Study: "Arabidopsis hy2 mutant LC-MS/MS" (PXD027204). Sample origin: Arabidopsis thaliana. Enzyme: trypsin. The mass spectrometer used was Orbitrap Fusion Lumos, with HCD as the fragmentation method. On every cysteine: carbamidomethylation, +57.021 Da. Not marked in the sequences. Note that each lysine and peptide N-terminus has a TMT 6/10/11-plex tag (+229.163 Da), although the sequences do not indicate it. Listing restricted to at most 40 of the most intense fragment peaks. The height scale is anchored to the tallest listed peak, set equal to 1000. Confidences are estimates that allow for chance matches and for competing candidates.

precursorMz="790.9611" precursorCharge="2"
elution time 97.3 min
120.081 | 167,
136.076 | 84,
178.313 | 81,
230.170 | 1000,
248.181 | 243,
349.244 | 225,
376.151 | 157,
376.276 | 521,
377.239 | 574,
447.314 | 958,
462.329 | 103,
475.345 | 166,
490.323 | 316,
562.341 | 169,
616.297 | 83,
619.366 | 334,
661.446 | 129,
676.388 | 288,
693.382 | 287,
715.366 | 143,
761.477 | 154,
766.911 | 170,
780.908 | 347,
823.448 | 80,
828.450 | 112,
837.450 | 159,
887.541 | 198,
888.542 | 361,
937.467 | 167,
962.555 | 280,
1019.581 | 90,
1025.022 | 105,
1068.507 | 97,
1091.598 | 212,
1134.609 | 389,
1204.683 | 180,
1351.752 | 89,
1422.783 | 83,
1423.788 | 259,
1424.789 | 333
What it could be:
1. FIEGLVMDAK	0.99
Mods: only the fixed ones; Calculated monoisotopic mass: 1579.9049 Da; Mass error: +1.7 ppm; Share of listed intensity explained: 65%; Cleavages seen: 8 of 9; Cleavage: one end was not made by the enzyme; Residues the ladder does not order: L5-V6
Fragment annotation:
120.081 | 167 "imm. F",
136.076 | 84 "unknown",
178.313 | 81 "unknown",
230.170 | 1000 "intact tag",
248.181 | 243 "unknown",
349.244 | 225 "a(1)",
376.151 | 157 "unknown",
376.276 | 521 "y(1)",
377.239 | 574 "b(1)",
447.314 | 958 "y(2)",
462.329 | 103 "a(2)",
475.345 | 166 "unknown",
490.323 | 316 "b(2)",
562.341 | 169 "y(3)",
616.297 | 83 "unknown",
619.366 | 334 "b(3)",
661.446 | 129 "unknown",
676.388 | 288 "b(4)",
693.382 | 287 "y(4)",
715.366 | 143 "unknown",
761.477 | 154 "unknown",
766.911 | 170 "unknown",
780.908 | 347 "unknown",
823.448 | 80 "unknown",
828.450 | 112 "unknown",
837.450 | 159 "unknown",
887.541 | 198 "unknown",
888.542 | 361 "b(6)",
937.467 | 167 "unknown",
962.555 | 280 "y(7)",
1019.581 | 90 "b(7)",
1025.022 | 105 "unknown",
1068.507 | 97 "unknown",
1091.598 | 212 "y(8)",
1134.609 | 389 "b(8)",
1204.683 | 180 "y(9)",
1351.752 | 89 "unknown",
1422.783 | 83 "unknown",
1423.788 | 259 "unknown",
1424.789 | 333 "unknown"